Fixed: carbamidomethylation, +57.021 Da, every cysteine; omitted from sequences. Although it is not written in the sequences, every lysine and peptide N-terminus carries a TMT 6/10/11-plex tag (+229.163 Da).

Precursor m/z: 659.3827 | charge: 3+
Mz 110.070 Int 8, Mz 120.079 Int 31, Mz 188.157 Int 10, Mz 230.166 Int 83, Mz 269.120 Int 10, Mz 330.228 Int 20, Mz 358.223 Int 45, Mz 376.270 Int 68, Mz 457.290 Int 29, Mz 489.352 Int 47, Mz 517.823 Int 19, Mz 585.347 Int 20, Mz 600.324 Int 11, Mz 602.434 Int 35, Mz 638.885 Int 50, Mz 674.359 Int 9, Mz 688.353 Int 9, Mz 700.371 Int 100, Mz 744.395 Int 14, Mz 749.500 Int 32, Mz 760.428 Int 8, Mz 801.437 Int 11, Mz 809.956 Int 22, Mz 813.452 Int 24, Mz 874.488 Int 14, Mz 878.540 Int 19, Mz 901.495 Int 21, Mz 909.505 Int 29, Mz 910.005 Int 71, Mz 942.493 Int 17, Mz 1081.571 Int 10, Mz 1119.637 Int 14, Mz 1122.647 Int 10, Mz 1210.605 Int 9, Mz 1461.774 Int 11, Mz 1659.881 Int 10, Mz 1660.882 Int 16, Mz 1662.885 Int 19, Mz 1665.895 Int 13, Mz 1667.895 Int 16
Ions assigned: 120.079 is immonium F | 230.166 is intact tag | 330.228 is a1 | 358.223 is b1 | 376.270 is y1 | 457.290 is b2 | 489.352 is y2 | 517.823 is y6 2+ | 585.347 is b3 | 602.434 is y3 | 638.885 is y8 2+ | 700.371 is b4 | 744.395 is b10 2+ | 749.500 is y4 | 760.428 is y10 2+ | 809.956 is y11 2+ | 813.452 is b5 | 878.540 is y5 | 942.493 is b6 | 1081.571 is b7-NH3 | 1210.605 is b8-NH3
Leading candidate: QVQDLEREFLIK
How sure: 0.99
Alternatives: none
Mods: only the fixed ones | Molecular formula: C84[13C]8H152N20[15N]2O25 | Calculated mass: 1975.1508 Da | Intensity explained: 69% | Bonds covered: 11 of 11 | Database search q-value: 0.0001 | Taxon: Mus musculus | Order not shown by the fragments: none

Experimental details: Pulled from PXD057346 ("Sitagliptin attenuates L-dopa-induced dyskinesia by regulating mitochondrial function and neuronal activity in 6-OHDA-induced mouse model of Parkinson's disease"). The sample was taken from Mus musculus. Recorded for this sample: run type: fraction series; material: striatum; mixed conditions: vehicle + L-dopa and sitagliptin + L-dopa; fraction: fraction 01. Protease: trypsin. Fragmentation was carried out by HCD, with Orbitrap Exploris 240 as the instrument.